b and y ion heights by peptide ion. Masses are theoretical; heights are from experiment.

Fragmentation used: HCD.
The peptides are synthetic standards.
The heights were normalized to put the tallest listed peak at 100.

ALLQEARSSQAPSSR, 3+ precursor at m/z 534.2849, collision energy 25
175.119 1 y1
185.128 28 b2
223.622 5 y4²⁺
259.140 1 y5²⁺
298.213 8 b3
349.183 1 y3
391.730 1 b7²⁺
426.271 1 b4
435.246 1 b8²⁺
446.236 15 y4
478.762 1 b9²⁺
488.252 4 y9²⁺
517.273 7 y5
523.771 21 y10²⁺
542.791 3 b10²⁺
555.314 2 b5
578.309 1 b11²⁺
588.292 46 y11²⁺
645.331 4 y6
652.321 80 y12²⁺
670.352 1 b13²⁺
708.863 100 y13²⁺
765.405 3 y14²⁺
782.452 1 b7
819.396 1 y8
869.484 1 b8
956.516 1 b9
1084.575 1 b10
1155.612 1 b11

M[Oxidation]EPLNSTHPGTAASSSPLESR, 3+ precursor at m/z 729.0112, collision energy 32
175.119 5 y1
262.151 25 y2
277.085 40 b2
301.169 8 y5²⁺
374.138 5 b3
391.194 5 y3
504.278 3 y4
553.278 3 y11²⁺
601.330 23 y5
630.315 25 y13²⁺
688.362 12 y6
698.844 6 y14²⁺
749.336 3 b15²⁺
775.394 23 y7
792.884 8 y16²⁺
849.906 24 y17²⁺
862.427 33 y8
906.448 16 y18²⁺
933.464 24 y9
954.974 88 y19²⁺
1004.501 12 y10
1019.495 4 y20²⁺
1105.548 9 y11
1162.570 15 y12
1259.623 100 y13
1396.682 6 y14

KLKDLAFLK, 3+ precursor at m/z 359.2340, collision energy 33
147.113 100 y1
204.136 4 y3²⁺
239.655 1 y4²⁺
242.186 28 b2
243.158 3 b4²⁺
260.197 81 y2
296.197 5 y5²⁺
299.700 1 b5²⁺
370.281 4 b3
407.265 59 y3
417.758 7 y7²⁺
474.300 2 y8²⁺
478.302 50 y4
485.308 10 b4
591.386 11 y5
598.392 4 b5
669.429 8 b6
706.413 27 y6
816.498 5 b7
834.508 8 y7

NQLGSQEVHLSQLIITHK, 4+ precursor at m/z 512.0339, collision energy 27
147.113 4 y1
243.109 73 b2
249.655 7 y4²⁺
284.172 12 y2
306.197 11 y5²⁺
356.193 22 b3
362.739 5 y6²⁺
385.219 26 y3
397.240 2 y10³⁺
413.214 1 b4
426.769 1 y7²⁺
430.263 4 y11³⁺
470.285 2 y8²⁺
473.277 3 y12³⁺
497.241 1 b9²⁺
498.303 100 y4
515.963 7 y13³⁺
526.827 3 y9²⁺
544.974 17 y14³⁺
553.783 1 b10²⁺
563.981 74 y15³⁺
595.356 15 y10²⁺
597.299 10 b11²⁺
601.676 73 y16³⁺
611.388 44 y5
661.328 19 b12²⁺
709.412 21 y12²⁺
717.870 10 b13²⁺
724.472 15 y6
773.441 19 y13²⁺
816.957 17 y14²⁺
845.468 40 y15²⁺
852.530 3 y7
856.416 1 b8
939.562 6 y8
1052.646 2 y9
1193.591 3 b11